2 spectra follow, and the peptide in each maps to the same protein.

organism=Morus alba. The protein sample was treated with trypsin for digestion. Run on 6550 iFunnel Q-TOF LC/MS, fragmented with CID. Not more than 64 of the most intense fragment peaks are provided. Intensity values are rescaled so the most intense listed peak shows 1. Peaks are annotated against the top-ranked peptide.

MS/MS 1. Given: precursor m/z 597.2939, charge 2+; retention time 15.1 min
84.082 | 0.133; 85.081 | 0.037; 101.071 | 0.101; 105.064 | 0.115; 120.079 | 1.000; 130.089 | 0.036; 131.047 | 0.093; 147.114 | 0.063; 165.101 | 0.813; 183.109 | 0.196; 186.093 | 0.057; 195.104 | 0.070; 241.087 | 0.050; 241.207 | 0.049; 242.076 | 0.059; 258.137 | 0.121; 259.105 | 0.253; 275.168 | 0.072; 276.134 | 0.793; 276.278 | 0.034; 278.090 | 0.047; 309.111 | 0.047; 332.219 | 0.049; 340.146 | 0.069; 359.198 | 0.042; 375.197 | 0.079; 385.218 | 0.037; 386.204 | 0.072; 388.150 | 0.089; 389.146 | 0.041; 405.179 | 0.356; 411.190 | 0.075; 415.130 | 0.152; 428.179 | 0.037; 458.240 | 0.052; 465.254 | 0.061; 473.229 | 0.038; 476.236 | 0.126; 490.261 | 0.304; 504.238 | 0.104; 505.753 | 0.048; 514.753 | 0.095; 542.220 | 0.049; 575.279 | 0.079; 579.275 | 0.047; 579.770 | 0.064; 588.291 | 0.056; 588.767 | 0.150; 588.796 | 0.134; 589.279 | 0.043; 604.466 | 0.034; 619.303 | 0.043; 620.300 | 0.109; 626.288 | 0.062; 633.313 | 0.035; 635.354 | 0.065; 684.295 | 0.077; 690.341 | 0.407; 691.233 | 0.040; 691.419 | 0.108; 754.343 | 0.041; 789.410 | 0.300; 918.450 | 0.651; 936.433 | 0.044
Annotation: K-NH3 immonium (84.082); Q immonium (101.071); F immonium (120.079); y1 (147.114); b2-NH3 (259.105); y2 (275.168); b2 (276.134); y3-H2O (385.218); y3-NH3 (386.204); b3-NH3 (388.150); b3 (405.179); y4-NH3 (473.229); y4 (490.261); b4 (504.238); y9-H2O 2+ (514.753); b5 (575.279); parent-H2O 2+ (588.291); y5 (619.303); y6 (690.341); y7 (789.410); y8 (918.450)
Potential peptides:
- FQEVAESQQK	0.99

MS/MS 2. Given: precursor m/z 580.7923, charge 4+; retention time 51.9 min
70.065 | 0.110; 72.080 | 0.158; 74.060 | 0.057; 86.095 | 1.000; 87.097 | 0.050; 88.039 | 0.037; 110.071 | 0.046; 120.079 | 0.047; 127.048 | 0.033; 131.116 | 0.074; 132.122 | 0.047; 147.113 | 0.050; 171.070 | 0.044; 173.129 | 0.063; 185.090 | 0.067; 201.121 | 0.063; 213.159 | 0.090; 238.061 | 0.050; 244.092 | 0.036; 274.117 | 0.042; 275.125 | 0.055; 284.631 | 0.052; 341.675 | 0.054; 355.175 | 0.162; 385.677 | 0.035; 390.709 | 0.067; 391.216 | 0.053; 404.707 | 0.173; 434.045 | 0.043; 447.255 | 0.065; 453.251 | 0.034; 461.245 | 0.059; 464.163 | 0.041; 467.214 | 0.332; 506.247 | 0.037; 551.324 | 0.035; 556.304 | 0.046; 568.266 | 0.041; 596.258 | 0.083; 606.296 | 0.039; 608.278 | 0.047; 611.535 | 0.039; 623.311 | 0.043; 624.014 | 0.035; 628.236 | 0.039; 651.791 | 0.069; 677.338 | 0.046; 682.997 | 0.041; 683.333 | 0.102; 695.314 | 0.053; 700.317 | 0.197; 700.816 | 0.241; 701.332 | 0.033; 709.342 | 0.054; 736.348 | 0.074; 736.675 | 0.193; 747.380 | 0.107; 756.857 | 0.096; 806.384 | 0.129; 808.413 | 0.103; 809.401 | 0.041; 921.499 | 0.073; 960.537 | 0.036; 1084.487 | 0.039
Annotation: P immonium (70.065); V immonium (72.080); y1 2+ (74.060); L/I immonium (86.095); D immonium (88.039); H immonium (110.071); y1 (147.113); int. PS (185.090); int. LV (213.159); b2 (274.117); b6 2+ (355.175); y7 2+ (385.677); b7 2+ (404.707); b8 2+ (461.245); y13 3+ (467.214); a5 (568.266); b5 (596.258); b16 3+ (606.296); y11 2+ (608.278); y12 2+ (651.791); y19 3+ (682.997); y13 2+ (700.317); y13 2+ iso1 (700.816); b6 (709.342); y20 3+ (736.348); y14 2+ (756.857); y15 2+ (806.384); b7 (808.413); b8 (921.499); y10 (1084.487)
Potential peptides:
- IC(+57.02)ANHLVLPSMSVQEHAGNDK	0.90

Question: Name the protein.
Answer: Ran-binding protein 1-b-like protein (L484_007590, W9RUR3, Morus notabilis).

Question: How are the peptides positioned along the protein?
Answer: ICANHLVLPSMSVQEHAGNDK (95-115), FQEVAESQQK (151-160).

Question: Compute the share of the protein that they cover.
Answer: 31 of its 222 residues (14%).